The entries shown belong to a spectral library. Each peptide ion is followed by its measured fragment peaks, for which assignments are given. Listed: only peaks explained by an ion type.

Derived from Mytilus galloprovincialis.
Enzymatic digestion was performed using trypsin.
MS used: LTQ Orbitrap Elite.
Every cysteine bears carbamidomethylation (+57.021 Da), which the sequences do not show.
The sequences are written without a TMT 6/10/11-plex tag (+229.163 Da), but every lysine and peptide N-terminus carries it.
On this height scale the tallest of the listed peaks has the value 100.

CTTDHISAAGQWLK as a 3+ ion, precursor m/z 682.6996
[707.323,100] = b4;[110.071,45] = imm. H;[844.381,25] = b5;[376.275,20] = y1;[489.359,17] = y2;
[675.438,16] = y3;[230.170,14] = tag ion;[860.515,12] = y5;[1089.629,10] = y8;[931.554,10] = y6;
[816.386,7] = a5;[1002.592,7] = y7;[803.497,4] = y4;[159.091,3] = imm. W;[826.367,3] = b5-H2O;
[786.476,3] = y4-NH3;[390.201,3] = b1;[422.696,2] = b5^2;[257.125,2] = int(AGQ);[592.297,2] = b3;
[186.088,2] = int(GQ);[689.311,2] = b4-H2O;[491.250,2] = b2;[1071.608,2] = y8-H2O;[101.071,1] = imm. Q;
[159.076,1] = int(SA);[843.492,1] = y5-NH3;[362.206,1] = a1
Chance of being right: 99%

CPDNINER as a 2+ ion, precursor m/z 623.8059
[645.333,100] = y5;[857.410,97] = y7;[716.324,92] = b4;[230.171,82] = tag ion;[175.119,68] = y1;
[602.279,58] = b3;[362.206,47] = a1;[390.202,37] = b1;[327.132,28] = int(PDN);[401.177,24] = y3-NH3;
[688.333,17] = a4;[531.289,14] = y4;[829.406,13] = b5;[840.383,11] = y7-NH3;[418.207,11] = y3;
[158.093,11] = y1-NH3;[628.306,10] = y5-NH3;[304.164,9] = y2;[943.449,9] = b6;[440.215,8] = int(PDNI);
[112.087,7] = imm. R-NH3
Chance of being right: 99%

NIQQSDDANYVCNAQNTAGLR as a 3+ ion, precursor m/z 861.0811
[1104.517,100] = y10;[585.356,68] = b3;[1215.577,64] = b9;[1030.501,64] = b7;[1203.580,49] = y11;
[713.414,41] = b4;[136.076,40] = imm. Y;[1101.527,32] = b8;[457.297,29] = b2;[830.444,21] = y8;
[944.486,21] = y9;[915.474,17] = b6;[344.213,16] = b1;[346.119,13] = int(CNA);[345.226,12] = y3;
[1378.652,11] = b10;[517.308,10] = y5;[800.446,9] = b5;[318.093,9] = int(SDD);[175.119,7] = y1;
[474.179,7] = int(CNAQ)
Chance of being right: 99%

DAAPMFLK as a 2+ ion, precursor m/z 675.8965
[864.519,100] = y5;[487.270,78] = b3;[230.170,67] = tag ion;[416.233,59] = b2;[345.196,50] = b1;
[459.276,43] = a3;[715.362,40] = b5;[376.275,34] = y1;[636.429,32] = y3;[388.239,26] = a2;
[489.359,26] = y2;[862.429,17] = b6;[1006.595,15] = y7;[935.558,15] = y6;[767.465,14] = y4;
[584.323,13] = b4;[687.365,13] = a5;[376.168,12] = int(PMF);[834.439,11] = a6;[975.516,6] = b7;
[120.080,6] = imm. F
Chance of being right: 99%